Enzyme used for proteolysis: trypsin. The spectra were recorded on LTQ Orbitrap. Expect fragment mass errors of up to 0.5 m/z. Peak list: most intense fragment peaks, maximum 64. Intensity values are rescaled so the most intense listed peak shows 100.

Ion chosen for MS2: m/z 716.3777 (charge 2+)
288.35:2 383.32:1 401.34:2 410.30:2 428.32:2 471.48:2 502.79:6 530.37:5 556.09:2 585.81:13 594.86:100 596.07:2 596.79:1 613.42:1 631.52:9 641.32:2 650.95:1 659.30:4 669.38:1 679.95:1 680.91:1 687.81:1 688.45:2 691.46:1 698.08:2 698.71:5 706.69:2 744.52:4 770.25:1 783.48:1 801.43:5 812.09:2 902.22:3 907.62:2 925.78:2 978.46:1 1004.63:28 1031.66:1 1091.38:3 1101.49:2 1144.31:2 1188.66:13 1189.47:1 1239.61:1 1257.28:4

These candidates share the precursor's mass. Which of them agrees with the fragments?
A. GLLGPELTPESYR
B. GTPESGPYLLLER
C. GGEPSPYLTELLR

C fits best. Matched b and y ion counts: 6 for A, 4 for B and 20 for C.

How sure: very high
Peak annotations: 401.34 = y3, 530.37 = y4, 631.52 = y5, 744.52 = y6, 1004.63 = y8, 502.79 = y8²⁺, 1188.66 = y10, 594.86 = y10²⁺, 659.30 = y11²⁺, 428.32 = b5, 688.45 = b7, 801.43 = b8, 585.81 = y10-H2O²⁺, 410.30 = b5-H2O, 1189.47 = y10 M+1